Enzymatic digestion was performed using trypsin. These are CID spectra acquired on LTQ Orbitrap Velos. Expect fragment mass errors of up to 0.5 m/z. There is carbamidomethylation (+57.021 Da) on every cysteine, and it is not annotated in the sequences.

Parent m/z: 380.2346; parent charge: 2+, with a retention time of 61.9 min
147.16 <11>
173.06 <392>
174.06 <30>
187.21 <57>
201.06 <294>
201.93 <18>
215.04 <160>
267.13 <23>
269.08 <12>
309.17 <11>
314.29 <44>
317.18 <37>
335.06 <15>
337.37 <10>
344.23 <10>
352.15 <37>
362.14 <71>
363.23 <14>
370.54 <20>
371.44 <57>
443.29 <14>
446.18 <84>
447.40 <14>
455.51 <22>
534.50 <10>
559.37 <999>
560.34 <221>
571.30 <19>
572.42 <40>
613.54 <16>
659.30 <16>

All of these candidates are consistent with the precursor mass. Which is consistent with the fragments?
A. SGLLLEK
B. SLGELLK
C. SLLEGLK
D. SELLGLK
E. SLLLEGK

Choice C (SLLEGLK). Matched ions (b and y): 3 for A, 4 for B, 8 for C, 4 for D and 6 for E.

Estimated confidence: 95%
Peak assignments: 173.06 = a(2), 201.06 = b(2), 314.29 = b(3), 317.18 = y(3), 371.44 = precursor-H2O 2+, 446.18 = y(4), 559.37 = y(5), 560.34 = y(5) isotope